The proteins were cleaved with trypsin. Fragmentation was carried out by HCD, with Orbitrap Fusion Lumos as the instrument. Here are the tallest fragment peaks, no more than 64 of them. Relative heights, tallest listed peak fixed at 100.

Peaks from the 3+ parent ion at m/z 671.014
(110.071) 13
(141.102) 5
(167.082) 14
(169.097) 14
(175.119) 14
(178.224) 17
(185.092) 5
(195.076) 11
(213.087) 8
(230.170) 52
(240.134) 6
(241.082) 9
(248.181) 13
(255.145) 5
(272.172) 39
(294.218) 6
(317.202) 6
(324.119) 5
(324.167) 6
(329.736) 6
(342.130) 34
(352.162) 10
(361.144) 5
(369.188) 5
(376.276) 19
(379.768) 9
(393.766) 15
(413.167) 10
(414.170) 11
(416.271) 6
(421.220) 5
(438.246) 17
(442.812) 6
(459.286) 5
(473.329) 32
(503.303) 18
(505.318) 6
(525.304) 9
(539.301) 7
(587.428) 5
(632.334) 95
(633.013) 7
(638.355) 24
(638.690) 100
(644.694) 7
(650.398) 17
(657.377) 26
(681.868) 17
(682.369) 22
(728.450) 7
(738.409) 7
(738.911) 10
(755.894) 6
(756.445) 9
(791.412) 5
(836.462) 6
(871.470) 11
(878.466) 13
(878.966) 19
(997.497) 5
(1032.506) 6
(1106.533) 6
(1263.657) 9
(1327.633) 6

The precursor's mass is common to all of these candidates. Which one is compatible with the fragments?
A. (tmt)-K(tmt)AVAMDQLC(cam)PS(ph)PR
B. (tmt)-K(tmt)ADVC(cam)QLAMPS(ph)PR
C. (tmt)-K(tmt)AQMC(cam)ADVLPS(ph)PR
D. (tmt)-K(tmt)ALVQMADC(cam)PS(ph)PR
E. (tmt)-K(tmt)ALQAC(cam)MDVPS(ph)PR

(tmt)-K(tmt)AQMC(cam)ADVLPS(ph)PR, listed as C. Ion types: b and y; matched: 6 for A, 6 for B, 12 for C, 6 for D and 6 for E.

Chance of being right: 99%
Assignments:
175.119 y1+
230.170 whole tag
255.145 y2-NH3+
272.172 y2+
294.218 b1++
329.736 b2++
393.766 b3++
438.246 y4-H3PO4+
459.286 b4++
539.301 b5++
587.428 b1+
632.334 b7++
638.355 precursor-H3PO4+++
650.398 y6-H3PO4+
681.868 b8++
682.369 b8++ M+1
738.409 b9++
738.911 b9++ M+1
836.462 y8-H3PO4+
1263.657 b7+